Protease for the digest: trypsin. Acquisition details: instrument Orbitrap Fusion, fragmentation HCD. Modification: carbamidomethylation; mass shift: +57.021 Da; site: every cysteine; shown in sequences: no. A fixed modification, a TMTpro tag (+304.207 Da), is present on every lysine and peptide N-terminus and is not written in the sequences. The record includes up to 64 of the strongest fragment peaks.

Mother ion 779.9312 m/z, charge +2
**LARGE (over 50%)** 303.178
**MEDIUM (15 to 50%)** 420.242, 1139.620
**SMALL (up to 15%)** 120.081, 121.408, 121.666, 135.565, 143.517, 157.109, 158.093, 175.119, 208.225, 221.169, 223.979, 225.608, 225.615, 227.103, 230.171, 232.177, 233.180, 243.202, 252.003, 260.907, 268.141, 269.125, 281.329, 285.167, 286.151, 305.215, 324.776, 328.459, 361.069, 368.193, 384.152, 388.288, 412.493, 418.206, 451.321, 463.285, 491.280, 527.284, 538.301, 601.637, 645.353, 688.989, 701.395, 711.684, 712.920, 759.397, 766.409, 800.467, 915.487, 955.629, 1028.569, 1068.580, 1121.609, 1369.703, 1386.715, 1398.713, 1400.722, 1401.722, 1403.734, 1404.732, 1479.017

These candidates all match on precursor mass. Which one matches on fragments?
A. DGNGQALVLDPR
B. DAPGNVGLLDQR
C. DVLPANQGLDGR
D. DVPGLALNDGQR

Candidate B.

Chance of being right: 99%
Interpreted peaks: 157.109 is y1-H2O, 158.093 is y1-NH3, 175.119 is y1, 269.125 is internal-PGN, 285.167 is y2-H2O, 286.151 is y2-NH3, 303.178 is y2, 305.215 is cleaved tag, 368.193 is internal-PGNV, 418.206 is y3, 420.242 is b1, 463.285 is a2, 491.280 is b2, 538.301 is internal-PGNVGL, 645.353 is b4, 701.395 is y6, 759.397 is b5, 800.467 is y7, 915.487 is b7, 1028.569 is b8, 1068.580 is y10, 1121.609 is y11-H2O, 1139.620 is y11